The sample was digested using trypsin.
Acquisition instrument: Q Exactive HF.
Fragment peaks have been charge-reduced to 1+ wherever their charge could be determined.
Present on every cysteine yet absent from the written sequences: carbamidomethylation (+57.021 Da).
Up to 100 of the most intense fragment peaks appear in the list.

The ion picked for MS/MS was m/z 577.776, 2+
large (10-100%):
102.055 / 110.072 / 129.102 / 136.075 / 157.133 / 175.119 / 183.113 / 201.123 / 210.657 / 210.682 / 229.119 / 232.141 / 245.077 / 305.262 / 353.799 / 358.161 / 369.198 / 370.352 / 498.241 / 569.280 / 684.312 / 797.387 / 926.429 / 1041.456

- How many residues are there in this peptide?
  Residues: 10.

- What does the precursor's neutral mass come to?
  1153.537 Da. Working: subtract the proton mass 1.00728 from the m/z, then multiply by 2.

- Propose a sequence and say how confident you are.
  IDELDAEHGR [0.99]

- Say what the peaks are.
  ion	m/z
imm(E)	102.06
imm(H)	110.07
y_1	175.12
a_2	201.12
b_2	229.12
y_2	232.14
internal DE	245.08
b_3	358.16
y_3	369.20
y_4	498.24
y_5	569.28
y_6	684.31
y_7	797.39
y_8	926.43
y_9	1041.46

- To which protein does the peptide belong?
  Hemerythrin domain-containing protein (PHG233, Q7WXA4), residues 90 to 99.